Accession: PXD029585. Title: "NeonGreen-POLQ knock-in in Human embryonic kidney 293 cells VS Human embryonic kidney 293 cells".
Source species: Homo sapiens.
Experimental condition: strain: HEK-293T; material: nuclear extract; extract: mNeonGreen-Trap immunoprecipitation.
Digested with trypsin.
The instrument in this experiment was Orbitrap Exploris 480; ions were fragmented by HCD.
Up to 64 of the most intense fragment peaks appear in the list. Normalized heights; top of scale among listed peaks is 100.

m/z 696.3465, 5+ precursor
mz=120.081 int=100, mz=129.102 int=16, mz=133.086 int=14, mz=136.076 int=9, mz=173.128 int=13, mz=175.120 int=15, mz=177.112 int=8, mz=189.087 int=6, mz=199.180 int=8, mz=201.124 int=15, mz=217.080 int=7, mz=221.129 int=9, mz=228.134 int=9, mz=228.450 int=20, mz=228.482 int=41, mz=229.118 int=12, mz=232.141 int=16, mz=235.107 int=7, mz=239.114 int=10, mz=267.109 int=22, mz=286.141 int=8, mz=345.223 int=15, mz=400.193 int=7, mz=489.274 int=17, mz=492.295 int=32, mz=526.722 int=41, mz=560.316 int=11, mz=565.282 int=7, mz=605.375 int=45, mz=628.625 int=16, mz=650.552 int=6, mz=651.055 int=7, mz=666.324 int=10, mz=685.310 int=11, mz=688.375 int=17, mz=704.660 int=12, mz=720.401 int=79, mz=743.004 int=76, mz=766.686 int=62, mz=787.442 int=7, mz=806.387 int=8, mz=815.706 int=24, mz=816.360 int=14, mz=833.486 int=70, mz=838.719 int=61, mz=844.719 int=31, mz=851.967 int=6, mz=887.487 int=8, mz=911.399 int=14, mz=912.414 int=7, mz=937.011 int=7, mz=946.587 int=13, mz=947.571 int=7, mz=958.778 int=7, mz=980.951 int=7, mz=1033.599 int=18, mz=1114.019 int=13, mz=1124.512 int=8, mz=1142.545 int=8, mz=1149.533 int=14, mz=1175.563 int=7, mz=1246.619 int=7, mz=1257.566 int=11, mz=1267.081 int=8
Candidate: HEADSSPRGDPESPRPPALDDAFSILDLFLGR, probability 99%
Molecular formula: C152H233N43O51; Monoisotopic mass: 3476.6961 Da; Precursor mass error: +0.0 ppm; Backbone bonds with an ion: 16 of 31; Stretches of unproven order: H1-E2, A3-D10, P11-A18
Annotation: 120.081 imm. F, 720.401 y6, 743.004 b21³⁺, 833.486 y7, 766.686 b22³⁺, 605.375 y5, 526.722 b10²⁺, 492.295 y4, 844.719 b24³⁺, 815.706 b23³⁺, 267.109 b2, 1033.599 y9, 489.274 int(LDLF), 232.141 y2, 628.625 b18³⁺, 201.124 int(SI), 345.223 y3, 175.120 y1, 1149.533 b22²⁺, 173.128 int(SI-CO), 946.587 y8, 1114.019 b21²⁺, 229.118 int(LD), 704.660 b20³⁺, 1257.566 b24-H2O²⁺, 666.324 b19³⁺, 239.114 a2, 217.080 int(ES), 235.107 int(FS), 189.087 int(ES-CO)